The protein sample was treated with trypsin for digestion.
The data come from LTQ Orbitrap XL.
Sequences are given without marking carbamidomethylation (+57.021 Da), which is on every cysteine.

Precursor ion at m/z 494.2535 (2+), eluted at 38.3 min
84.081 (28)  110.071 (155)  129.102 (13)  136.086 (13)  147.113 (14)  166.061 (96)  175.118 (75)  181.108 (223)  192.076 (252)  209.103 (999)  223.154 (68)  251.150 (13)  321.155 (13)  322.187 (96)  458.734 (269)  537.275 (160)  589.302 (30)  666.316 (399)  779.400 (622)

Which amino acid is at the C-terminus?
Arginine (R).

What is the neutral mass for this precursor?
Take the m/z, subtract 1.00728, multiply what remains by 2, and you get 986.492 Da.

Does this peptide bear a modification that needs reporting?
The answer is no.

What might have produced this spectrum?
1) AHIEAQYR, 99%

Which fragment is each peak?
175.118 [y1] | 537.275 [y4] | 666.316 [y5] | 779.400 [y6] | 458.734 [y7^2] | 209.103 [b2] | 322.187 [b3] | 321.155 [y2-NH3] | 181.108 [a2] | 223.154 [internal HI-CO] | 251.150 [internal HI] | 110.071 [Imm-H]